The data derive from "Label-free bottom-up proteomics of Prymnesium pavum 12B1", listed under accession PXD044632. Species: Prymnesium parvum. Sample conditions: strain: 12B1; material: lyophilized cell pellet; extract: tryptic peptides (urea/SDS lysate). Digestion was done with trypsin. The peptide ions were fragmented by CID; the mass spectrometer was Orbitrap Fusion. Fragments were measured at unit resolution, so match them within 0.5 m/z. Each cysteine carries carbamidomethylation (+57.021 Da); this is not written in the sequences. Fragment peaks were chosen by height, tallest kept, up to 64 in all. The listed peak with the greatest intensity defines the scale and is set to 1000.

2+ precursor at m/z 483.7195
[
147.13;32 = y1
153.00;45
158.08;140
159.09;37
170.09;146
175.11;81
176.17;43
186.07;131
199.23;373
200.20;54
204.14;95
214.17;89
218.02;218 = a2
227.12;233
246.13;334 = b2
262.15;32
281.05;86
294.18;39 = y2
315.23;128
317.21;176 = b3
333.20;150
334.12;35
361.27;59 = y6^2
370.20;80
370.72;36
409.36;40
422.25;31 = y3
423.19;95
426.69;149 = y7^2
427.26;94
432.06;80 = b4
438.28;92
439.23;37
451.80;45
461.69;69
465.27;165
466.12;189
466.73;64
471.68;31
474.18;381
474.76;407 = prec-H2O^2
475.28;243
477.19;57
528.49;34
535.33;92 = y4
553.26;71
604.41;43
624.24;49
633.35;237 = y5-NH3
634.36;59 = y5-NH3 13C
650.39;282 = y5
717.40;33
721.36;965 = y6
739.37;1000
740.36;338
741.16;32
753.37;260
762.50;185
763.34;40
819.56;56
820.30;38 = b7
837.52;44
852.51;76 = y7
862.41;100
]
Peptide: NMADLQM[Oxidation]K
Match probability: 99%
Not ruled out: nothing close
Calculated monoisotopic mass: 965.4310 Da
Precursor error: -6.8 ppm
Intensity explained: 36%
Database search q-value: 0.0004
Protein match: Uncharacterized protein (AB1Y20_002454, A0AB34JB50)
Species: Prymnesium parvum
Residues whose order the peaks leave open: none